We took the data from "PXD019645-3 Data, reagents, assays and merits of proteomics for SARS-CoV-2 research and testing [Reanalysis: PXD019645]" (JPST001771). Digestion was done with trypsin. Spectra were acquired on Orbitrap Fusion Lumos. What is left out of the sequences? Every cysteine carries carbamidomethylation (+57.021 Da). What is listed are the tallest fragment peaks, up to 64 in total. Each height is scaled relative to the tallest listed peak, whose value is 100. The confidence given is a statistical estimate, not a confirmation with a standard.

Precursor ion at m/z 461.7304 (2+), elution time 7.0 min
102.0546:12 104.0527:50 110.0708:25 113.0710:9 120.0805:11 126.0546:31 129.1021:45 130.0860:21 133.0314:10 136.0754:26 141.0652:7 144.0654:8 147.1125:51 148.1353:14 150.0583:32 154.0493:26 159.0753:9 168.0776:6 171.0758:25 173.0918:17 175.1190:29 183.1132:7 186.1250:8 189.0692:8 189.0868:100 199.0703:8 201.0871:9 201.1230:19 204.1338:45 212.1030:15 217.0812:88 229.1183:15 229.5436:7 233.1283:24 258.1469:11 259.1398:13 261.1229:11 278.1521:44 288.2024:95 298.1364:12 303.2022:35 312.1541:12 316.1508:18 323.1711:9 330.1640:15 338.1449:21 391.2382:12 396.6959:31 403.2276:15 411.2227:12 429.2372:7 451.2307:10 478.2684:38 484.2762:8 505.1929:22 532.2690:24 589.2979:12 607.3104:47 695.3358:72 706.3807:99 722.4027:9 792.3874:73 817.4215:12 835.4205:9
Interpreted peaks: imm. E at 102.0546, imm. M at 104.0527, y1-H2O at 129.1021, y1-NH3 at 130.0860, y1 at 147.1125, a2 at 189.0868, b2-H2O at 199.0703, b2 at 217.0812, y2-NH3 at 261.1229, y2 at 278.1521, b3-H2O at 298.1364, internal-ESL-H2O at 312.1541, b3 at 316.1508, internal-ESL at 330.1640, y3 at 391.2382, y4 at 478.2684, y5-H2O at 589.2979, y5 at 607.3104, y6 at 706.3807, y7 at 835.4205
Interpretation: SEVESLMK (very strong, 99%)
Mass error: -1.6 ppm | Cleavages seen: 7 of 7 | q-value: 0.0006 | Residues whose order the peaks leave open: none
Looks chimeric with: MPYEDIR/2 at m/z 462.22, with y1 at 175.1190, y2 at 288.2024, y3 at 403.2276, y4 at 532.2690, y5 at 695.3358, y6 at 792.3874